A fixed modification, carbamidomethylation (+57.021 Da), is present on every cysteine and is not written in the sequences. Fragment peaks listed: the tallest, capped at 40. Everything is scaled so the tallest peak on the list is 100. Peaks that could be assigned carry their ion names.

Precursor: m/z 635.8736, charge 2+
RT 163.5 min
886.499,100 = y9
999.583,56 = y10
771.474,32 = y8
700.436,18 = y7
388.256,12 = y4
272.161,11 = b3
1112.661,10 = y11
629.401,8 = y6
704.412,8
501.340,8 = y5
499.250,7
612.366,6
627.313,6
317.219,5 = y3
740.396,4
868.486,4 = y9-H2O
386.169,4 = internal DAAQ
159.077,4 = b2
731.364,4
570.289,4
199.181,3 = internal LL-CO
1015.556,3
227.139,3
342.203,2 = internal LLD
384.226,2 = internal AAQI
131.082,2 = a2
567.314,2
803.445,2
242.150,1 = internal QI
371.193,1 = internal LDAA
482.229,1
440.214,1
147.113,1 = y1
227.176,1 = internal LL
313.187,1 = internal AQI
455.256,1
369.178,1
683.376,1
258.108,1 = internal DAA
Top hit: SALLDAAQIAGLK [99%]
Modifications: none
Chemical formula: C56H99N15O18
Theoretical neutral mass: 1269.7293 Da
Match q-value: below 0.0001
From protein: DnaK family protein (BN1205_070540, B9QLT2)
Taxon: Toxoplasma gondii
Precursor neutral mass: 1269.733 Da
Residues the ladder does not order: S1-A2, G11-L12

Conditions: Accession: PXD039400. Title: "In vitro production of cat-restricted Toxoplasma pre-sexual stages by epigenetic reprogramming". Organisms in this study: Homo sapiens and Toxoplasma gondii RH. Experimental condition: strain: RH AP2XII-1 mAID / AP2XI-2 mAID; material: infected human foreskin fibroblast cells; genotype: AP2XII-1 and AP2XI-2 conditional double knockdown (auxin-inducible degron); treatment: indole-3-acetic acid (AP2 depletion); time: 48 h; medium: DMEM with 10% fetal bovine serum. Proteins were proteolysed with trypsin. The instrument used was Q Exactive HF.